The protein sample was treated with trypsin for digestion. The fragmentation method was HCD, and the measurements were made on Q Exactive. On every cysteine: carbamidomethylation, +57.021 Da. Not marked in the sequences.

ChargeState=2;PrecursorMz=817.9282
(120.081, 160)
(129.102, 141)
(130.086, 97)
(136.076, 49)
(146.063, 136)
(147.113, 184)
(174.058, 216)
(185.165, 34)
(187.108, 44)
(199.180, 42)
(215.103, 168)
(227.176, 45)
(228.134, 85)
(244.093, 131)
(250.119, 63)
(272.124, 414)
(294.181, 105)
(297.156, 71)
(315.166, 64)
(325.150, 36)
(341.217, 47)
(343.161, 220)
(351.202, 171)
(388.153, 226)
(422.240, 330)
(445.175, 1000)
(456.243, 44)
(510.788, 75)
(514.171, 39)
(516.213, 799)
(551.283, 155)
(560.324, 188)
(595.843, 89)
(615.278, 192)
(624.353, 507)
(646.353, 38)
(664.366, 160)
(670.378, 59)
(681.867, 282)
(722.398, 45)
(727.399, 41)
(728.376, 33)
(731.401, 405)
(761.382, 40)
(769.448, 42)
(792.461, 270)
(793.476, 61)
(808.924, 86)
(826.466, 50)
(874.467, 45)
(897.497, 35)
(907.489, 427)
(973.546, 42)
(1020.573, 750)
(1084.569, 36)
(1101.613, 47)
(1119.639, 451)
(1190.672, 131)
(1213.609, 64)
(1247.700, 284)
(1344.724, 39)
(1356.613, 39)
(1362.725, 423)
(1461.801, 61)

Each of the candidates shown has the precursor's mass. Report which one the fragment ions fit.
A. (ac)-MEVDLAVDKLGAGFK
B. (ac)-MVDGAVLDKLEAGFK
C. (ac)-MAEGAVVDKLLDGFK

Option B. The b and y ion matches total 8 for A, 27 for B and 6 for C.

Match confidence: very strong
Annotated peaks:
445.18 b4
516.21 b5
1020.57 y9
624.35 y12^2
1119.64 y10
907.49 y8
1362.73 y13
272.12 int(VDG)
731.40 y14^2
422.24 y4
1247.70 y12
681.87 y13^2
792.46 y7
388.15 b3
343.16 int(VDGA)
174.06 b1
615.28 b6
560.32 y10^2
147.11 y1
351.20 y3
215.10 int(VD)
664.37 y6
120.08 imm(F)
551.28 y5
129.10 y1-H2O
146.06 a1
1190.67 y11
244.09 int(DGA)
294.18 y2
130.09 y1-NH3
595.84 y11^2
808.92 parent-H2O^2
228.13 int(GAV)
510.79 y9^2
1213.61 b11
1461.80 y14
341.22 int(GAVL)
722.40 y14-H2O^2
187.11 int(VD-CO)
1344.72 y13-H2O
646.35 y6-H2O
1084.57 b10